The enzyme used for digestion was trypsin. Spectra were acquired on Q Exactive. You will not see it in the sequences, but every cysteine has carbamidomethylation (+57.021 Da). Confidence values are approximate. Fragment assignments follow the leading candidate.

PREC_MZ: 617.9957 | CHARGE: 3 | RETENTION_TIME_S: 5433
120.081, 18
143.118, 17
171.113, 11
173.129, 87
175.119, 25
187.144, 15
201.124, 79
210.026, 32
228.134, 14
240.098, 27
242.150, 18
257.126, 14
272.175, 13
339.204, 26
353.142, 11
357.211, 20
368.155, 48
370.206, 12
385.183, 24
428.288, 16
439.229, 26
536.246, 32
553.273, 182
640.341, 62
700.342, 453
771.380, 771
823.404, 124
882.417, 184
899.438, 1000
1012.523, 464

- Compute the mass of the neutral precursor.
  The m/z less the proton mass (1.00728), all multiplied by 3, is 1850.965 Da.

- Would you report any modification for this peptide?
  Nope.

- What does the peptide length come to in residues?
  It has 16 residues.

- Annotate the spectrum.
  120.081: imm(F)
173.129: a2+
175.119: y1+
201.124: b2+
228.134: internal-VQ
242.150: internal-QL
257.126: internal-QQ
339.204: b4-H2O+
357.211: b4+
370.206: internal-QQL
385.183: internal-QQQ
439.229: y3+
536.246: y4-NH3+
553.273: y4+
700.342: y5+
771.380: y6+
882.417: y7-NH3+
899.438: y7+
1012.523: y8+

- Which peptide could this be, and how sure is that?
  - SLVGVQQQLQAFNTYR	99%

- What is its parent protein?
  Spectrin beta chain, non-erythrocytic 1 (SPTBN1, Q01082), residues 333 to 348.

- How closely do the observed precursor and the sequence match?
  That is an error of +0.7 ppm, since the calculated m/z is 617.9952.